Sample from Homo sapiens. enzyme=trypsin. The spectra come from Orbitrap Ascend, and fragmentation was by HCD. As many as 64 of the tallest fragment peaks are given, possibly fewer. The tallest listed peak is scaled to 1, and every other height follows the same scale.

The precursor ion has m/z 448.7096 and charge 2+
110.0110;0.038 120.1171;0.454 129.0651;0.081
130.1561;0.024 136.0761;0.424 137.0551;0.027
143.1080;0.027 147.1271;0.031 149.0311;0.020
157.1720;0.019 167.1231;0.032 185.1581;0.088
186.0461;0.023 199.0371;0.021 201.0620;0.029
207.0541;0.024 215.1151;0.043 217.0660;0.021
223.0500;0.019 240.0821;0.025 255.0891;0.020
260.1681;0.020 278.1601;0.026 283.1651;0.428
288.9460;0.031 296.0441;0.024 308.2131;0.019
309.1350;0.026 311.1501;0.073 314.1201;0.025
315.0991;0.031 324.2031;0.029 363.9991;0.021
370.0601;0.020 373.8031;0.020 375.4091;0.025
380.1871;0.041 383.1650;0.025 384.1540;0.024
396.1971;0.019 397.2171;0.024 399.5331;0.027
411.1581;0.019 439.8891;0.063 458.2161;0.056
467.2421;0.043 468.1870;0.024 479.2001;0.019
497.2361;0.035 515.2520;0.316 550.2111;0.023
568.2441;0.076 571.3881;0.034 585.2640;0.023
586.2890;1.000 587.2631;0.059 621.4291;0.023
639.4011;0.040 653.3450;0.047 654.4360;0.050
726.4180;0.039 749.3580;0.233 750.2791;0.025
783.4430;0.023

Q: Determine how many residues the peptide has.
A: Its length is 8 residues.

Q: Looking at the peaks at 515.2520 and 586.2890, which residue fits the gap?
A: Gap of 71.0370 observed, consistent with residue mass 71.0371 for alanine (A).

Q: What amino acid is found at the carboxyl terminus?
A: Arginine, symbol R.

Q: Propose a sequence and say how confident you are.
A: FYAGGSER(+10) [near certain]

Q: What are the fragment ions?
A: {"586.2890": "y6+", "136.0761": "immonium Y", "515.2520": "y5+", "749.3580": "y7+", "129.0651": "internal AG", "311.1501": "b2+", "497.2361": "y5-H2O+"}

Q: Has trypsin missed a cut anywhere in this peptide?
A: No, none.

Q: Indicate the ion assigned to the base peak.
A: The peak at m/z 586.2890 is the ion y6+, which here means the last 6 residues (AGGSER), charge 1+.

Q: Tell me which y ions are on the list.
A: y5, y6 and y7.

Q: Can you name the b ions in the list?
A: b2.